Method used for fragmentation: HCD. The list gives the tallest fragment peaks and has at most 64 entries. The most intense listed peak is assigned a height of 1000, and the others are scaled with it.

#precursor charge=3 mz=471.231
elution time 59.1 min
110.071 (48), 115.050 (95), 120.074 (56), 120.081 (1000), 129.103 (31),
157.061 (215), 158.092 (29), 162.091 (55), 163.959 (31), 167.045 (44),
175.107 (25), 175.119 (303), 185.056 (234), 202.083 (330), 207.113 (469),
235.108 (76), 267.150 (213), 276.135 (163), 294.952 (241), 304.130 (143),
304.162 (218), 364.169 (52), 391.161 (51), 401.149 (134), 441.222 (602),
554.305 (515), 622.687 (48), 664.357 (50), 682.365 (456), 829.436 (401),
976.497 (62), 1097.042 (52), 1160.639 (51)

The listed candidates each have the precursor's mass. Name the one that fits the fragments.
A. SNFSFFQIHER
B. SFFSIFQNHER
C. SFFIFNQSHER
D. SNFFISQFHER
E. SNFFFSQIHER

A fits best. b and y ions matched: 8 for A, 4 for B, 4 for C, 4 for D and 6 for E.

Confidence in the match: 0.99
Annotation: y1 at 175.119, y2 at 304.162, y3 at 441.222, y4 at 554.305, y5 at 682.365, y6 at 829.436, y7 at 976.497, b2 at 202.083, y1-NH3 at 158.092, y5-H2O at 664.357, b2-NH3 at 185.056, int(FS-CO) at 207.113, int(FS) at 235.108, int(FQ) at 276.135, imm H at 110.071, imm F at 120.081